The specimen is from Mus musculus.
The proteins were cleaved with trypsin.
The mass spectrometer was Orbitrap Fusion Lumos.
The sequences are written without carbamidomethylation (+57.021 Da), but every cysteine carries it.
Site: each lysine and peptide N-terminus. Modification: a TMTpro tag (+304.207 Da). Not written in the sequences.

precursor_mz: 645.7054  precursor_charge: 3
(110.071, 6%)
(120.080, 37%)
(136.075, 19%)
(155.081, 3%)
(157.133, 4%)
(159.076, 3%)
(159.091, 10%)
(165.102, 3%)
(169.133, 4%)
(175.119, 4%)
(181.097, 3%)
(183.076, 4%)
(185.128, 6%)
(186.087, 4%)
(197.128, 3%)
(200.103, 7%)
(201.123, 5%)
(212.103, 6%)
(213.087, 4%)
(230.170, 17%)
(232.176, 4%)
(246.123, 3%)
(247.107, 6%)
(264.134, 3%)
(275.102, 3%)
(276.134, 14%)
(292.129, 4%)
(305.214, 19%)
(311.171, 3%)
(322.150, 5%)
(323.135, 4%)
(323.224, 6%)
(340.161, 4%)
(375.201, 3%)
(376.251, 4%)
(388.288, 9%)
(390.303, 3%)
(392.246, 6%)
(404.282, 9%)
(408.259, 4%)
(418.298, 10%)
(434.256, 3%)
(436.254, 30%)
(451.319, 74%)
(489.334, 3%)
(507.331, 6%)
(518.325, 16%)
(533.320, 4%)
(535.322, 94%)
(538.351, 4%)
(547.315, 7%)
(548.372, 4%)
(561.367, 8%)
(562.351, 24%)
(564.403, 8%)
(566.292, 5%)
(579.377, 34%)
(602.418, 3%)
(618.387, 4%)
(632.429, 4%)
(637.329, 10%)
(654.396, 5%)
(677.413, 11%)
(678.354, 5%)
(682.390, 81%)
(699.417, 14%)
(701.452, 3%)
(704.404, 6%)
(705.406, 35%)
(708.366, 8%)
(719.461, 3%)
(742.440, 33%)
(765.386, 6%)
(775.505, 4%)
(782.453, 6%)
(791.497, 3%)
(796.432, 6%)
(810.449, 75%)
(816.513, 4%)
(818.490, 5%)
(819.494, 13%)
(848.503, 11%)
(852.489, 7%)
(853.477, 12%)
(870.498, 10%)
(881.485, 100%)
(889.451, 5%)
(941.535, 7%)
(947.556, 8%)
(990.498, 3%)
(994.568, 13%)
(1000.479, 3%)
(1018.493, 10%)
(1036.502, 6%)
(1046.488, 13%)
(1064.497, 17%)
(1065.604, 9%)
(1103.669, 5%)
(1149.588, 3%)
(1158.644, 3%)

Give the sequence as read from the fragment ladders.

The precursor m/z of 645.7054 at charge 3+ translates to a neutral mass of 1934.094 Da.

y fragments, read from the C-terminus, starting with one water and one proton (19.018):
y1 451.319: +432.301 = K(+304.21)
y2 579.377: +128.058 = Q
y3 742.440: +163.063 = Y
y4 870.498: +128.058 = Q
y5 941.535: +71.037 = A
Remainder from the last y ion to MH+: 993.57 = a stretch that the mass alone does not identify

Beginning at a proton (1.007), read the b ions from the N-terminus:
b1 436.254: +435.247 = M with the terminal +304.21
b2 535.322: +99.068 = V
b3 682.390: +147.068 = F
b4 810.449: +128.059 = Q
b5 881.485: +71.036 = A
b6 994.568: +113.083 = L/I
b7 1065.604: +71.036 = A

Sequence matched: MVFQALAQYQK (theoretical mass 1934.094 Da). Note that the steps do not separate L from I.

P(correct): 0.99
Identified fragments: F immonium at 120.080, Y immonium at 136.075, internal AL-CO at 157.133, internal AL at 185.128, internal QA at 200.103, internal QY-CO at 264.134, internal FQ at 276.134, internal QY at 292.129, cleaved tag at 305.214, internal VFQ at 375.201, a1 at 408.259, b1 at 436.254, y1 at 451.319, a2 at 507.331, b2 at 535.322, y2-H2O at 561.367, y2-NH3 at 562.351, y2 at 579.377, a3 at 654.396, b3 at 682.390, y3 at 742.440, a4 at 782.453, b4 at 810.449, y4-H2O at 852.489, y4-NH3 at 853.477, y4 at 870.498, b5 at 881.485, y5 at 941.535, b6 at 994.568, b7 at 1065.604